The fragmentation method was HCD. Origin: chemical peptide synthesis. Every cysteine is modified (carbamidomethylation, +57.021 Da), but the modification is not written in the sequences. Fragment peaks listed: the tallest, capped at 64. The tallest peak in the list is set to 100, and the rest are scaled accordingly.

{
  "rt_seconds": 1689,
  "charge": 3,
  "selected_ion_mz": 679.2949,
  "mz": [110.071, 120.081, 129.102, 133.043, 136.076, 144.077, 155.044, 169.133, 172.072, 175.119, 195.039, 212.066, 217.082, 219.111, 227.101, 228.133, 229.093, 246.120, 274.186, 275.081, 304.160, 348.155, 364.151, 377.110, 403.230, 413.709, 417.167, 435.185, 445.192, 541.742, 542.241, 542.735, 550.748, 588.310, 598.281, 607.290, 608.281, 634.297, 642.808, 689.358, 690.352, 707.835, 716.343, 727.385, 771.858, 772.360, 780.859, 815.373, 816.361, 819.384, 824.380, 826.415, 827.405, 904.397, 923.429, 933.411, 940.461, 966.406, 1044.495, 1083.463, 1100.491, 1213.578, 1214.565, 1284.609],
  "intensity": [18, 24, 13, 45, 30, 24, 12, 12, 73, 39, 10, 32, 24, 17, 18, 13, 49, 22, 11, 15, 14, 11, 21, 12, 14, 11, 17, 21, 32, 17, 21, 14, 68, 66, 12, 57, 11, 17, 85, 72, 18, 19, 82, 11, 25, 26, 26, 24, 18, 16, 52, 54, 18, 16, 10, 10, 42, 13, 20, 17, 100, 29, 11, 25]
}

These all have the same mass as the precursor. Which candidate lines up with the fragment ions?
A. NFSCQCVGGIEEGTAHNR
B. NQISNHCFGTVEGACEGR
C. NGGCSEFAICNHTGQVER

NGGCSEFAICNHTGQVER, option C. Matching b and y ions: 1 for A, 1 for B and 20 for C.

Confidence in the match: confident, 99%
Fragment assignments:
ion	m/z
y1	175.119
y2	304.160
y3	403.230
y5	588.310
y6	689.358
y7	826.415
y7^2+	413.709
y8	940.461
y9	1100.491
y9^2+	550.748
y10	1213.578
y10^2+	607.290
y11	1284.609
y11^2+	642.808
y12^2+	716.343
y13^2+	780.859
y14^2+	824.380
y15^2+	904.397
b2	172.072
b3	229.093
y8-NH3	923.429
y9-NH3	1083.463
y9-H2O^2+	541.742
y9-NH3^2+	542.241
y10-H2O^2+	598.281
y11-NH3^2+	634.297
y12-NH3^2+	707.835
y13-H2O^2+	771.858
y14-H2O^2+	815.373
b2-NH3	155.044
b3-NH3	212.066
a2	144.077
int. SE	217.082
int. FA	219.111
int. QV	228.133
int. CN	275.081
int. EFA	348.155
int. SEF	364.151
int. CSE	377.110
int. SEFA	435.185
H immonium	110.071
F immonium	120.081
C(cam) immonium	133.043
y13-H2O^2+ 13C	772.360